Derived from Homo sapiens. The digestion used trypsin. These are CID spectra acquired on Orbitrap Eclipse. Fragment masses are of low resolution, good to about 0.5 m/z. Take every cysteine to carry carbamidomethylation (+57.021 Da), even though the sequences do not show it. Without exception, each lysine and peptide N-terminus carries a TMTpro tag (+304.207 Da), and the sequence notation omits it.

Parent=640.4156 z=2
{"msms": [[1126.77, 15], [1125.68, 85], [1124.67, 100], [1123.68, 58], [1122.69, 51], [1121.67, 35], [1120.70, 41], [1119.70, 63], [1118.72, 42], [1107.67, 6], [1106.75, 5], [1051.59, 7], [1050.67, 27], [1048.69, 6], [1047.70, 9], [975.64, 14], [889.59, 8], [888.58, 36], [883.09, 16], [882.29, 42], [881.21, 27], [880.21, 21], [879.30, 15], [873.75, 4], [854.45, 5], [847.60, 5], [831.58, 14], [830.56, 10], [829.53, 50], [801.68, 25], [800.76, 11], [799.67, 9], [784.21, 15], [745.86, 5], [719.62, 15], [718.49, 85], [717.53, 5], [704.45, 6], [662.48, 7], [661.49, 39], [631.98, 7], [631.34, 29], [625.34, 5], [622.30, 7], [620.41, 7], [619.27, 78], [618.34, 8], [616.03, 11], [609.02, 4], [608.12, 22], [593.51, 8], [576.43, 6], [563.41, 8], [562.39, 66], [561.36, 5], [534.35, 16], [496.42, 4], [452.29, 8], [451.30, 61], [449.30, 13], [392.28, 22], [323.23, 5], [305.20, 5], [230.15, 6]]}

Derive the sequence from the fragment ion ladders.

Precursor neutral mass is 1278.817 Da (m/z 640.4156, charge state 2+).

y ladder from the C-terminus, baseline water + proton = 19.018:
y1 451.30: +432.28 = K(+304.21)
y3 661.49: +210.19 = possibly L/I + P (order not shown)
y4 718.49: +57.00 = G
y5 831.58: +113.09 = L/I
y6 888.58: +57.00 = G
From the last y ion to the intact peptide (MH+): 391.24 = S with the terminal +304.21

b ions read from the N-terminal end; the starting point is a proton (1.007):
b1 392.28: +391.27 = S with the terminal +304.21
b2 449.30: +57.02 = G
b3 562.39: +113.09 = L/I
b4 619.27: +56.88 = G
b6 829.53: +210.26 = possibly L/I + P (order not shown)
Remainder from the last b ion to MH+ minus water: 432.28 = K(+304.21)

Result: SGLG<gap 210.26>K, incomplete where a mass is shown. L = Leu or Ile.

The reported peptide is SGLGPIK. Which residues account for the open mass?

Gap 210.26 -> PI (210.137)
The whole peptide comes to 1278.816 Da, against 1278.817 measured.

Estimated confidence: high
What each peak is: 451.30 y1+ | 661.49 y3+ | 718.49 y4+ | 831.58 y5+ | 888.58 y6+ | 392.28 b1+ | 449.30 b2+ | 562.39 b3+ | 619.27 b4+ | 829.53 b6+ | 534.35 a3+ | 631.34 parent-H2O++ | 452.29 y1+ isotope | 563.41 b3+ isotope | 620.41 b4+ isotope | 662.48 y3+ isotope | 719.62 y4+ isotope | 830.56 b6+ isotope | 889.59 y6+ isotope